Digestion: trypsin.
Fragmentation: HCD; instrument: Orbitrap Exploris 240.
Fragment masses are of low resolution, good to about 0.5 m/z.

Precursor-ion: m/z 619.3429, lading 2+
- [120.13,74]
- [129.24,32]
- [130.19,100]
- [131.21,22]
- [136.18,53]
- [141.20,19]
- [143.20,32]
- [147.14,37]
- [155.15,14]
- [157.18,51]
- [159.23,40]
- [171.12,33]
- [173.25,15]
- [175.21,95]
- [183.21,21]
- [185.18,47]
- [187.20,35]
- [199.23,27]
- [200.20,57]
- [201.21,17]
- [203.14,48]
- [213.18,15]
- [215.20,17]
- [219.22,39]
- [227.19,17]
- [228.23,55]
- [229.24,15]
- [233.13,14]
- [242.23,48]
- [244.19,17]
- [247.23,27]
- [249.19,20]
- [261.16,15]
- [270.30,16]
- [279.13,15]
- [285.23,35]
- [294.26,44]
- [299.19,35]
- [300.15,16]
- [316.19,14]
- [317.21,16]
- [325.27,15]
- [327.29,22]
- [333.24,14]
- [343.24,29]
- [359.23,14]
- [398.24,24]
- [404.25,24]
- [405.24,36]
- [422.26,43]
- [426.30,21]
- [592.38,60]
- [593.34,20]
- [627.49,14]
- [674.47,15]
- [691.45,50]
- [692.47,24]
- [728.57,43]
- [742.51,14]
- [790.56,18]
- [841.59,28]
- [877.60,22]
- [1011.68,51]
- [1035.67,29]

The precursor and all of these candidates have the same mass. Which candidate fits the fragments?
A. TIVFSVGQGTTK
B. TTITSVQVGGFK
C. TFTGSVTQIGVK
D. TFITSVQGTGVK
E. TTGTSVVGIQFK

It's E: TTGTSVVGIQFK. b and y ions matched in the spectrum: 2 for A, 5 for B, 3 for C, 3 for D and 9 for E.

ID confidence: very high
Interpreted peaks:
147.14 y1
294.26 y2
422.26 y3
592.38 y5
691.45 y6
790.56 y7
877.60 y8
1035.67 y10
203.14 b2
404.25 y3-H2O
185.18 b2-H2O
242.23 b3-H2O
343.24 b4-H2O
175.21 a2
333.24 a4
120.13 imm F
593.34 y5 isotope
692.47 y6 isotope